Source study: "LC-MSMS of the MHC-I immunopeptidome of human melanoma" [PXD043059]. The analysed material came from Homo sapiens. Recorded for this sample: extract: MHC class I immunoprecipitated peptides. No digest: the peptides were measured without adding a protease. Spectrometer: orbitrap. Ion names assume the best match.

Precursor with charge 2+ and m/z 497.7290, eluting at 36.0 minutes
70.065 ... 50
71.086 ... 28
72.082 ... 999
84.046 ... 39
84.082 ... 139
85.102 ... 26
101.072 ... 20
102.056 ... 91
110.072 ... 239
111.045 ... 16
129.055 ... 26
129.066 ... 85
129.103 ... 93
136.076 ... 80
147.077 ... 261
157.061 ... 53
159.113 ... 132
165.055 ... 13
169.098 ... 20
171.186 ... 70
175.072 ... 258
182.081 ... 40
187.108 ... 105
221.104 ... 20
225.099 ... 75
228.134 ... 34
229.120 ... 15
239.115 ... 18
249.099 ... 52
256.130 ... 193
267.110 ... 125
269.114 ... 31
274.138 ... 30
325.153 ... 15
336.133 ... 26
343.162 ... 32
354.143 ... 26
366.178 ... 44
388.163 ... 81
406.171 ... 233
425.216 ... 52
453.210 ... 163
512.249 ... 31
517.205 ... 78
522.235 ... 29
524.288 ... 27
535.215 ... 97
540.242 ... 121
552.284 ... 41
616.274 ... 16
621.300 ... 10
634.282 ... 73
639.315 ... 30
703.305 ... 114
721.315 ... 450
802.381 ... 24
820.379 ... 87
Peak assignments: 182.081 is y1 +Y, 269.114 is y2 +S, 406.171 is y3 +H, 535.215 is y4 +E, 634.282 is y5 +V, 721.315 is y6 +S, 820.379 is y7 +V, 175.072 is b2 +SS, 274.138 is b3 +V, 388.163 is y3-H2O, 517.205 is y4-H2O, 616.274 is y5-H2O, 703.305 is y6-H2O, 802.381 is y7-H2O, 157.061 is b2-H2O, 256.130 is b3-H2O, 343.162 is b4-H2O, 147.077 is a2, 159.113 is SV-CO internal, 169.098 is SV-H2O internal, 187.108 is SV internal, 225.099 is HS internal, 229.120 is VE internal, 239.115 is EH-CO internal, 249.099 is EH-H2O internal, 267.110 is EH internal, 336.133 is EHS-H2O internal, 354.143 is EHS internal, 366.178 is VEH internal, 453.210 is SVEH internal, 72.082 is immonium V, 84.046 is immonium E-H2O, 102.056 is immonium E, 110.072 is immonium H, 136.076 is immonium Y
Top candidate: SSVSVEHSY, 99%
Modified residues: none | Calculated mass: 993.4403 Da | Share of listed intensity explained: 82% | Backbone bonds with an ion: 7 of 8 | Observed mass: 993.443 Da